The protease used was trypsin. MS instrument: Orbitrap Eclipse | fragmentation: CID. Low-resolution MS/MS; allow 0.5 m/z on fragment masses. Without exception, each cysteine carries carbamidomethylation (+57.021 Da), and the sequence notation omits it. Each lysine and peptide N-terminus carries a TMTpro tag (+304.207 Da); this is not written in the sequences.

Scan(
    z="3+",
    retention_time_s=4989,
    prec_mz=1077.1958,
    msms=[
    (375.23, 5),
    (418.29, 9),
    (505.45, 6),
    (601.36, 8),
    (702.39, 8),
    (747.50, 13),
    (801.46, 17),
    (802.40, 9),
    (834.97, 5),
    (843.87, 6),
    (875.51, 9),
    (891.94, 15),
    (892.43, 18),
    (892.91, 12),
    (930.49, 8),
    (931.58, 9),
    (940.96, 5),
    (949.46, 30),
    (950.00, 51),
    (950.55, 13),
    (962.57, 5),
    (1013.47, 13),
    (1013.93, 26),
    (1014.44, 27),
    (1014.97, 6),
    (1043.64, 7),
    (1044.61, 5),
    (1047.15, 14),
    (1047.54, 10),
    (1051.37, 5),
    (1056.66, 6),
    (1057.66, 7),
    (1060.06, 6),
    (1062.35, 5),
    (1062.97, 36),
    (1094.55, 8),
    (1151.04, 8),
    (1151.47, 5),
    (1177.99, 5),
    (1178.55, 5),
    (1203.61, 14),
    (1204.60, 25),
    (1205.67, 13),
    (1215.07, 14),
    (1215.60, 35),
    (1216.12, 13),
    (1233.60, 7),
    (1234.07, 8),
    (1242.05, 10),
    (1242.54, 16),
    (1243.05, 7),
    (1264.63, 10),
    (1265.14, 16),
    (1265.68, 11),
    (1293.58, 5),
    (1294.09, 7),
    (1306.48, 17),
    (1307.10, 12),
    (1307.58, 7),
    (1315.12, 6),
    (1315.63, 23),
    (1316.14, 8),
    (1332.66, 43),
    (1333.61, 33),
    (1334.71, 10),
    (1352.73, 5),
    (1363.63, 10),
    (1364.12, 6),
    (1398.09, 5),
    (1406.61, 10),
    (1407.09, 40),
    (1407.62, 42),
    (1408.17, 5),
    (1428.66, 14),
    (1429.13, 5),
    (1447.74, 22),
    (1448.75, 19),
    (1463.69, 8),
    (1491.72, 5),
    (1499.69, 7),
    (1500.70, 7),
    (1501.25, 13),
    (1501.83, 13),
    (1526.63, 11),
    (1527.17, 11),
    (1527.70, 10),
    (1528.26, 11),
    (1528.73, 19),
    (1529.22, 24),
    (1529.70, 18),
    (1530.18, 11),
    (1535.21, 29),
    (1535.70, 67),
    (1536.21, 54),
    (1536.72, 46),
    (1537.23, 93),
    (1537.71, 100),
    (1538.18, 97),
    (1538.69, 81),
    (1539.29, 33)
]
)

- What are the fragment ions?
  y3 375.23, y5 601.36, y6 702.39, y7 801.46, y8 930.49, y9 1043.64, y10 1203.61, y11 1332.66, y12 1447.74, y16^2 1013.47, y19^2 1177.99, y20^2 1242.54, y23^2 1407.09, b1 418.29, b2 505.45, b4 747.50, b5 875.51, b6 962.57, b8 1204.60, b12^2 892.43, b13^2 949.46, b14^2 1014.44, b16^2 1151.04, b17^2 1215.07, b18^2 1264.63, b19^2 1315.12, b21^2 1428.66, b7-H2O 1057.66, y7 iso1 802.40, y9 iso1 1044.61, b8 iso1 1205.67, y11 iso1 1333.61, y12 iso1 1448.75

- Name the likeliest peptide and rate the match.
  LSLEQSLEFCRDDECIEVTPETVR
Match probability: 99%